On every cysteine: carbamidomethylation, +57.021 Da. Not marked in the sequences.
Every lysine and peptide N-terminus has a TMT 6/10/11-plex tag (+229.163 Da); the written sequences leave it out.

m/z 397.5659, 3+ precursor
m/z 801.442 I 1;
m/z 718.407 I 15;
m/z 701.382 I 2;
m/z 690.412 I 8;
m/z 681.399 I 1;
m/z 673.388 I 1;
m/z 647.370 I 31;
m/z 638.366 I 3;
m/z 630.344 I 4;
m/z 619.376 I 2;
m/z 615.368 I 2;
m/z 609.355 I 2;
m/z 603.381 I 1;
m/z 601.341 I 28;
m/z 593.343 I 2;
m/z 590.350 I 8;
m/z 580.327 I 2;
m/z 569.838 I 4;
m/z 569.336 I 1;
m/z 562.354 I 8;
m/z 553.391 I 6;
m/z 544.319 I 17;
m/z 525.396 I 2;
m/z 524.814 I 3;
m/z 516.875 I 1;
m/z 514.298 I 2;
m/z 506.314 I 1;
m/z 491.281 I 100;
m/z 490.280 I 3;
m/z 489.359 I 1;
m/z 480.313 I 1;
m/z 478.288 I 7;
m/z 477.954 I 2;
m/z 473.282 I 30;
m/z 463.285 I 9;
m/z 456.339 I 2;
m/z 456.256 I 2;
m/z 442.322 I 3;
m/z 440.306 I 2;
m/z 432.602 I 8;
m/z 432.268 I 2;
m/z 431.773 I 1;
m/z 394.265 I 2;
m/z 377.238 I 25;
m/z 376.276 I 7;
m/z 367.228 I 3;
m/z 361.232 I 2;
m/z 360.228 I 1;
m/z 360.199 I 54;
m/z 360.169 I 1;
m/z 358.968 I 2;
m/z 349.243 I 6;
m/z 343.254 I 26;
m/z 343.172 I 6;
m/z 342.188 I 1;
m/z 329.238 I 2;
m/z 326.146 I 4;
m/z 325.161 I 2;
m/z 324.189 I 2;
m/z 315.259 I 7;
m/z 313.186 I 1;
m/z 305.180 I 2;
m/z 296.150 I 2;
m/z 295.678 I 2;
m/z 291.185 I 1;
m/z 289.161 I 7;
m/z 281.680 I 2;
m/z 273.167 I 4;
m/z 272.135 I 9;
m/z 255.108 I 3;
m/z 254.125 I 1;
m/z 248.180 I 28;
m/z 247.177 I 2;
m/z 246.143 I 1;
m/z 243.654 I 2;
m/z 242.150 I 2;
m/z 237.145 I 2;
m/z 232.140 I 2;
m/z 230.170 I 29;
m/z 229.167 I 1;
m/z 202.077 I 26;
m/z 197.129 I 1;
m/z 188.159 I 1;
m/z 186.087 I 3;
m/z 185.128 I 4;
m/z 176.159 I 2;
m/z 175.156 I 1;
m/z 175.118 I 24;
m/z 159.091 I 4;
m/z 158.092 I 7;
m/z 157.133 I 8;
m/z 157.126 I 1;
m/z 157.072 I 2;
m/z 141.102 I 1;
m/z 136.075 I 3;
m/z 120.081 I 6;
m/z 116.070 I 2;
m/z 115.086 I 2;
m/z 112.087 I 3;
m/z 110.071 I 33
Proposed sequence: FNVGAIANR (0.99)
Theoretical neutral mass: 1189.6770 Da | Precursor mass error: -1.0 ppm | Explained intensity: 64% | Bond coverage: 8 of 8 | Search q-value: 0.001 | Protein match: Rhomboid family intramembrane serine protease (EU348_10425, A0A411DMI0) | Neutral mass: 1189.676 Da | Order taken from the database: none
Peak annotations:
175.118  y1
289.161  y2
360.199  y3
473.282  y4
237.145  y4++
544.319  y5
601.341  y6
377.238  b1
491.281  b2
590.350  b3
647.370  b4
718.407  b5
158.092  y1-NH3
272.135  y2-NH3
342.188  y3-H2O
343.172  y3-NH3
456.256  y4-NH3
630.344  b4-NH3
701.382  b5-NH3
349.243  a1
463.285  a2
562.354  a3
619.376  a4
690.412  a5
157.133  int(AI-CO)
185.128  int(AI)
186.087  int(AN)
242.150  int(GAI)
313.186  int(GAIA)
112.087  Imm-R-NH3
120.081  Imm-F
230.170  cleaved tag

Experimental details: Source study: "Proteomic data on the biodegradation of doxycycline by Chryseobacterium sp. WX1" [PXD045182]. Sample species: Chryseobacterium sp. P567. The enzyme used for digestion was trypsin. Data were collected with HCD fragmentation on Orbitrap Exploris 480.